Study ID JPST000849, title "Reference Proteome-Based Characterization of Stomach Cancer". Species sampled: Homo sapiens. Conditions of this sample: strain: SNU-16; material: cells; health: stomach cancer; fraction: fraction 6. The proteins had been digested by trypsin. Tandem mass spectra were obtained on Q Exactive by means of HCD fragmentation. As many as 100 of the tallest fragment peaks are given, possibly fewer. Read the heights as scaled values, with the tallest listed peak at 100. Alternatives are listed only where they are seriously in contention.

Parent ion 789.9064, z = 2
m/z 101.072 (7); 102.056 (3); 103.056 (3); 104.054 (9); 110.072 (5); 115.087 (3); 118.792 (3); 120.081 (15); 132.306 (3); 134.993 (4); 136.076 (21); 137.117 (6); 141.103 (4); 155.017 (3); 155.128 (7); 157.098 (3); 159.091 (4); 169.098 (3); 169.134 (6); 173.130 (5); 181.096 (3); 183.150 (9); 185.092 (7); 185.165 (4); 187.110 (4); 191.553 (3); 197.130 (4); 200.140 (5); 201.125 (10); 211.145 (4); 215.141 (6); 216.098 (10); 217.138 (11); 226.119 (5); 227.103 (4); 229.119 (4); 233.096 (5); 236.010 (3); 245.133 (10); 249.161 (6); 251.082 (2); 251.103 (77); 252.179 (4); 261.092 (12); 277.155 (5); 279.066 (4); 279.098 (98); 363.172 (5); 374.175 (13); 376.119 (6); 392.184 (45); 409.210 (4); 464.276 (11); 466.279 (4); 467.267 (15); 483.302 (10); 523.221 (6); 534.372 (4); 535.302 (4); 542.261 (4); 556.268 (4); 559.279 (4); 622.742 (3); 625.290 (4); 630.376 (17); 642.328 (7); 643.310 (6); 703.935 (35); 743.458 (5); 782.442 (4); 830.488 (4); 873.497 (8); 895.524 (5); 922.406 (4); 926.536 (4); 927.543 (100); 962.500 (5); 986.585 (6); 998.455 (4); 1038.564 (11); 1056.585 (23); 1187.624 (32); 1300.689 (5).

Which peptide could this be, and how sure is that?
DYIMEPSIFNTLK(+8)
Conf.: near certain, 99%

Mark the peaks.
E immonium at 102.06, M immonium at 104.05, F immonium at 120.08, Y immonium at 136.08, y1-H2O at 137.12, y1 at 155.13, int. PS-CO at 157.10, int. SI-CO at 173.13, int. PS at 185.09, int. TL-H2O at 197.13, int. SI at 201.13, int. TL at 215.14, int. NT at 216.10, int. IM-CO at 217.14, int. EP at 227.10, int. IM at 245.13, int. YI-CO at 249.16, a2 at 251.10, b2-H2O at 261.09, int. YI at 277.16, b2 at 279.10, b3-H2O at 374.18, b3 at 392.18, y8++ at 464.28, y4-NH3 at 466.28, y4 at 483.30, b4 at 523.22, y5 at 630.38, y6 at 743.46, y7 at 830.49, y8 at 927.54, y9-H2O at 1038.56, y9 at 1056.59, y10 at 1187.62

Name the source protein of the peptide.
Negative elongation factor C/D (NELFCD, Q8IXH7), residues 55 to 67.